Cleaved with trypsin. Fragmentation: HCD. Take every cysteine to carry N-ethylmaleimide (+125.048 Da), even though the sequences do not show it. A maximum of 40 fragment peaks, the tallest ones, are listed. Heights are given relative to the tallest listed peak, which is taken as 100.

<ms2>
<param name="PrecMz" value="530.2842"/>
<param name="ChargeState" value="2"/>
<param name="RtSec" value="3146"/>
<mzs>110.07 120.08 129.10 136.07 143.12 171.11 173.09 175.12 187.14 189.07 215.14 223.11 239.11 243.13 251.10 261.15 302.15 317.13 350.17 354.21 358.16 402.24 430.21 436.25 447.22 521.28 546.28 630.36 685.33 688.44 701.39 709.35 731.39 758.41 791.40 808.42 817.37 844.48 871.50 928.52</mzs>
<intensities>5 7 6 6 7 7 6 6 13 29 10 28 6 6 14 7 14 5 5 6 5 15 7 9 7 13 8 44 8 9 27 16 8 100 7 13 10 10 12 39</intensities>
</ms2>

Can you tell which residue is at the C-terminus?
Residue: arginine (R).

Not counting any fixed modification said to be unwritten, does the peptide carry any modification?
No, nothing to report.

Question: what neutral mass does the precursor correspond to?
(m/z − 1.00728) × 2 = 1058.554 Da.

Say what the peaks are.
175.12: y1+; 402.24: y4+; 630.36: y6+; 701.39: y7+; 758.41: y8+; 871.50: y9+; 436.25: y9++; 928.52: y10+; 189.07: b2+; 302.15: b3+; 430.21: b5+; 521.28: precursor-H2O++; 143.12: int. GL-CO; 171.11: int. GL

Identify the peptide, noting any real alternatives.
- MGLGAVEGGLR, confident

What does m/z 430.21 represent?
For m/z 430.21, the assignment is b5+: the first 5 residues (MGLGA), charge 1+.

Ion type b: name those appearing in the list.
b2, b3 and b5.

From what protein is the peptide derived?
RHTO0S20e01552g1_1 (RHTO0S_20e01552g, A0A061BHF0, Rhodotorula toruloides), residues 614 to 624 (not unique: other genes encoding it, 3).